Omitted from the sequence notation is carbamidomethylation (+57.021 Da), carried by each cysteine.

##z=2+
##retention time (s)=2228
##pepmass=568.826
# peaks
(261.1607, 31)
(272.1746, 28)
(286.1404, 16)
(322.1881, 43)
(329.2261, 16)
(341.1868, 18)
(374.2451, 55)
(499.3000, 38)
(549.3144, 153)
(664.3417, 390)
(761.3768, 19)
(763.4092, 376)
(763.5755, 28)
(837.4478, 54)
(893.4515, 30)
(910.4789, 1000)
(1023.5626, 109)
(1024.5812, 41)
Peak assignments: 261.1607: internal-LF | 322.1881: y2 | 374.2451: b3 | 549.3144: y4 | 664.3417: y5 | 763.4092: y6 | 893.4515: y7-NH3 | 910.4789: y7 | 1023.5626: y8
ID: LLFVDNIFR
Certainty: 0.99
Lower-ranked matches: none
Mods: none; Molecular formula: C55H85N13O13; Monoisotopic mass: 1135.6390 Da; Matched intensity: 89%; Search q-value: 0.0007; Species: Myxococcus xanthus; Order not shown by the fragments: N6-I7, F8-R9

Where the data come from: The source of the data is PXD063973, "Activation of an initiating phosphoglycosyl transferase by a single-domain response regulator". The origin of the sample is Myxococcus xanthus DK 1622. Cells grown exponentially in 1% CTT broth; whole-cell SLS lysis, trypsin digest and DIA, or biotin labelling, streptavidin pull-down and on-bead digest with DDA; nanoLC C18, Orbitrap Exploris 480, HCD. Recorded for this sample: strain: DK1622 background; material: cells. Proteolytic enzyme: trypsin. Run on Orbitrap Exploris 480, fragmented with HCD.